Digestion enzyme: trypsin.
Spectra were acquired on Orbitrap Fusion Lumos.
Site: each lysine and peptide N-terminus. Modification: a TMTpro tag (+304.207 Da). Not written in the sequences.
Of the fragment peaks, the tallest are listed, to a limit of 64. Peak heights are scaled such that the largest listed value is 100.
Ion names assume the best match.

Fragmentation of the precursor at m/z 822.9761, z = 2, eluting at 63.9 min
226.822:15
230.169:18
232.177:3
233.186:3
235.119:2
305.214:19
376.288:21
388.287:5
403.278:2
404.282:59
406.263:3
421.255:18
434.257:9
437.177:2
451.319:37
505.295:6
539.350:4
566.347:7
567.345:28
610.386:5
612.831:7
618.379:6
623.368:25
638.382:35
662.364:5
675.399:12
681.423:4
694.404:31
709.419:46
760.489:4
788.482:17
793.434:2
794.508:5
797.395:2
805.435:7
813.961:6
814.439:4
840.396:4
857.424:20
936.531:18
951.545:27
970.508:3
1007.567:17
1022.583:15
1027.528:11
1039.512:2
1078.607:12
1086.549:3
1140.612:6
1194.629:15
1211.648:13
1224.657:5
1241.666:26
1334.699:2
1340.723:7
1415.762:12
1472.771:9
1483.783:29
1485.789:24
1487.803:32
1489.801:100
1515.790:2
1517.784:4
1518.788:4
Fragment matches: 404.282 [b1] | 709.419 [b4] | 451.319 [y1] | 638.382 [b3] | 694.404 [y4] | 567.345 [b2] | 951.545 [b6] | 1241.666 [y9] | 623.368 [y3] | 376.288 [a1] | 305.214 [whole tag] | 936.531 [y6] | 1007.567 [y7] | 1194.629 [b9] | 1022.583 [b7] | 1078.607 [y8] | 566.347 [y2] | 805.435 [y5-18] | 610.386 [a3] | 681.423 [a4] | 539.350 [a2]
ID: VYAAIEAGDK
Match probability: 0.99
Intensity explained: 51%
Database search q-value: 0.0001
Measured neutral mass: 1643.938 Da
Residues the ladder does not order: I5-E6
Likely interfering peptide: EALGLPHSDVFR (2+, m/z 822.95): 421.255 [y3] | 505.295 [b2] | 618.379 [b3] | 675.399 [b4] | 788.482 [b5] | 857.424 [y7] | 970.508 [y8] | 1027.528 [y9] | 1140.612 [y10] | 1211.648 [y11] | 1224.657 [b9]